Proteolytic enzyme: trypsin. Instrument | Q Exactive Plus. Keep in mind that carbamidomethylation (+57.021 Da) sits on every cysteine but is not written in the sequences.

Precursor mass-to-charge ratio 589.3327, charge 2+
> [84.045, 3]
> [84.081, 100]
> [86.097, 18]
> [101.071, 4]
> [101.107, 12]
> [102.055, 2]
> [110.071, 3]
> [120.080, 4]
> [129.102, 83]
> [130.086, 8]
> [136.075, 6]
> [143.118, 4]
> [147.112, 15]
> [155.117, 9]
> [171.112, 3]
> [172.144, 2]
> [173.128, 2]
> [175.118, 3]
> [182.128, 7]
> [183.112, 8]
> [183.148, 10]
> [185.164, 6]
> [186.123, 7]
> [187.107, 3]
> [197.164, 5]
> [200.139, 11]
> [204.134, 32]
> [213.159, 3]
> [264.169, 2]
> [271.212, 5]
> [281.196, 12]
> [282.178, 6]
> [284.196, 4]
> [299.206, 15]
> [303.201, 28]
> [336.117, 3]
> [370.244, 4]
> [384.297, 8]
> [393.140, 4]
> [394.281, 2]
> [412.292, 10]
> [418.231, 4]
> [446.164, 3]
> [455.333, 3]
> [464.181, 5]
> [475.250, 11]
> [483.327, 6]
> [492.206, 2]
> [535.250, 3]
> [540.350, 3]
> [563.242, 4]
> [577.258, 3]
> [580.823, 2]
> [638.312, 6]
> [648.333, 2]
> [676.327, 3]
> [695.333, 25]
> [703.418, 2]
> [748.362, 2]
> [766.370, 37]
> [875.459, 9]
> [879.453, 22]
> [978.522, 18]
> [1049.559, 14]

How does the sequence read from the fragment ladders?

Since the precursor at m/z 589.3327 has charge 2+, its neutral mass is 1176.651 Da.

Beginning at water plus a proton (19.018), read the y ions from the C-terminus:
y1 147.112: +128.094 = K
y2 204.134: +57.022 = G
y3 303.201: +99.067 = V
y4 418.231: +115.030 = D
y5 475.250: +57.019 = G
y6 638.312: +163.062 = Y
y7 695.333: +57.021 = G
y8 766.370: +71.037 = A
y9 879.453: +113.083 = L/I
y10 978.522: +99.069 = V
y11 1049.559: +71.037 = A
End of the y ladder to MH+: 128.10 = K

Reading the b ions from the N-terminus, with a proton (1.007) as the start:
b2 200.139: +199.132 = perhaps A + K (order unknown)
b3 299.206: +99.067 = V
b4 412.292: +113.086 = L/I
b5 483.327: +71.035 = A
b6 540.350: +57.023 = G
b7 703.418: +163.068 = Y
b9 875.459: +172.041 = perhaps D + G (order unknown)
Last b ion to whole peptide (MH+, less water): 284.19 = perhaps K + R (order unknown)

Match = KAVIAGYGDVGK, mass (calc.) = 1176.650 Da. The ladders do not distinguish L from I.

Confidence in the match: confident, 99%
Labelled peaks: {"imm K-NH3": 84.081, "imm L/I": 86.097, "a(1)": 101.107, "y(1)-H2O": 129.102, "y(1)-NH3": 130.086, "imm Y": 136.075, "internal AV-CO": 143.118, "y(1)": 147.112, "internal AV": 171.112, "a(2)": 172.144, "b(2)-H2O": 182.128, "b(2)-NH3": 183.112, "internal VI-CO": 185.164, "y(2)-H2O": 186.123, "y(2)-NH3": 187.107, "b(2)": 200.139, "y(2)": 204.134, "internal VI": 213.159, "a(3)": 271.212, "b(3)-H2O": 281.196, "b(3)-NH3": 282.178, "internal AVI": 284.196, "b(3)": 299.206, "y(3)": 303.201, "internal YGD": 336.117, "a(4)": 384.297, "internal GYGD": 393.140, "b(4)-H2O": 394.281, "b(4)": 412.292, "y(4)": 418.231, "a(5)": 455.333, "y(5)": 475.250, "b(5)": 483.327, "b(6)": 540.350, "y(6)": 638.312, "y(7)": 695.333, "b(7)": 703.418, "y(8)-H2O": 748.362, "y(8)": 766.370, "b(9)": 875.459, "y(9)": 879.453, "y(10)": 978.522, "y(11)": 1049.559}